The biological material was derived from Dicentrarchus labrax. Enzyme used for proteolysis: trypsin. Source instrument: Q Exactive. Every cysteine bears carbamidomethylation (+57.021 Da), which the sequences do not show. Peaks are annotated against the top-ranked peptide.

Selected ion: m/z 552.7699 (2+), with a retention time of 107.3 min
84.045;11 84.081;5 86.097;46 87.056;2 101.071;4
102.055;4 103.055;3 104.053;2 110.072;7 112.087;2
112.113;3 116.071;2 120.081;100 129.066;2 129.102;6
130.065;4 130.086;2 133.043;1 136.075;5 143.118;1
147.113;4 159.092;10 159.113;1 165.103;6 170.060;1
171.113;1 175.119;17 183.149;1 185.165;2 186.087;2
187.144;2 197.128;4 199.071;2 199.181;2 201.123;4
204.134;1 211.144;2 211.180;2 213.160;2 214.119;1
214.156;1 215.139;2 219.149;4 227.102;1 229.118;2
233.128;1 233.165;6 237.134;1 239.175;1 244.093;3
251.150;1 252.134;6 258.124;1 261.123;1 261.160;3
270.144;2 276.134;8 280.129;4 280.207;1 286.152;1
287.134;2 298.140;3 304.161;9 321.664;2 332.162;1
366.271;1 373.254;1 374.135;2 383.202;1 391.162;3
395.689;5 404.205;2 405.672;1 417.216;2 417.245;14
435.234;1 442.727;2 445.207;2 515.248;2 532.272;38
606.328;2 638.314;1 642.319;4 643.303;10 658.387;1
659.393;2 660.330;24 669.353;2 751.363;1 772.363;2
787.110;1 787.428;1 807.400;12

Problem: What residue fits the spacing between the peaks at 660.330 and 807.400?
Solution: That is a gap of 147.070, so it matches phenylalanine (F) (residue mass 147.068).

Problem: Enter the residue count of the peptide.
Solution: The peptide is 9 residues long.

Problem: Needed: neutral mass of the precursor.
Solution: 1103.525 Da, obtained as 2 × (m/z − 1.00728).

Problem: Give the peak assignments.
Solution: 175.119 = y1+ | 304.161 = y2+ | 417.245 = y3+ | 532.272 = y4+ | 660.330 = y5+ | 807.400 = y6+ | 404.205 = y6++ | 199.071 = b2+ | 298.140 = b3+ | 445.207 = b4+ | 286.152 = y2-H2O+ | 287.134 = y2-NH3+ | 515.248 = y4-NH3+ | 258.124 = y4-NH3++ | 642.319 = y5-H2O+ | 643.303 = y5-NH3+ | 321.664 = y5-H2O++ | 395.689 = y6-NH3++ | 280.129 = b3-H2O+ | 84.045 = a1+ | 270.144 = a3+ | 417.216 = a4+ | 201.123 = internal DI-CO | 229.118 = internal DI | 244.093 = internal QD | 276.134 = internal FQ | 391.162 = internal FQD | 86.097 = imm. L/I | 101.071 = imm. Q | 102.055 = imm. E | 112.087 = imm. R-NH3 | 120.081 = imm. F

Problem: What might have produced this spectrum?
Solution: (-17.03)-QSVFQDIER
Reliability: 99%

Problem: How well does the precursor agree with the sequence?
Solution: Theoretical m/z 552.7696; mass error +0.5 ppm.